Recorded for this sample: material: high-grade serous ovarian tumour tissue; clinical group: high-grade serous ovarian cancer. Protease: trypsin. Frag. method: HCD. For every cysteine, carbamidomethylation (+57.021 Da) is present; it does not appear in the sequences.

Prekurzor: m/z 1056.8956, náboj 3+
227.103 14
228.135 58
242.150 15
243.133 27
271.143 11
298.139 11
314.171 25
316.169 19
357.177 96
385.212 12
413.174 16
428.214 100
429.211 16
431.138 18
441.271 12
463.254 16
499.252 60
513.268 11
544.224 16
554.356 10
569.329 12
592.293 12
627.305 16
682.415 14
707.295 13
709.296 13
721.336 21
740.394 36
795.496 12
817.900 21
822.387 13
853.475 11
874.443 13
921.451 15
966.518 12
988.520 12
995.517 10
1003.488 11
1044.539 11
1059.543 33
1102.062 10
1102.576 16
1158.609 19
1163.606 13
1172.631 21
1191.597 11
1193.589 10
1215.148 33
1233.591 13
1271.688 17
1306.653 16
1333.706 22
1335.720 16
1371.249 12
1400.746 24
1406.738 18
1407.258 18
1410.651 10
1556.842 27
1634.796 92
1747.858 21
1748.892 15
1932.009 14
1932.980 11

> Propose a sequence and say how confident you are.
[+43.0058]-ALEAAQIIIDVLQLPMSKEELVEESQTK
Confidence: near certain, 99%

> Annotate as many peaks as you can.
{"y4": 463.254, "y5": 592.293, "y6": 721.336, "y14": 1634.796, "y14^2": 817.900, "y15^2": 874.443, "y18^2": 1044.539, "y19^2": 1102.062, "y20^2": 1158.609, "y21^2": 1215.148, "y22^2": 1271.688, "y23^2": 1335.720, "y24^2": 1371.249, "b2": 228.135, "b3": 357.177, "b4": 428.214, "b5": 499.252, "b6": 627.305, "b7": 740.394, "b8": 853.475, "internal QI": 242.150, "internal LE": 243.133, "internal LEA": 314.171, "internal IIDV": 441.271}

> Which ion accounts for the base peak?
The ion at m/z 428.214 is b4, corresponding to the first 4 residues (ALEA), charge 1+.

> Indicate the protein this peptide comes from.
Pseudouridine-5'-phosphatase (PUDP, Q08623), residues 54 to 81.

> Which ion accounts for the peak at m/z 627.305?
The identity of the m/z 627.305 peak is b6: the first 6 residues (ALEAAQ), charge 1+.

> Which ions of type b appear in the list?
b2, b3, b4, b5, b6, b7 and b8.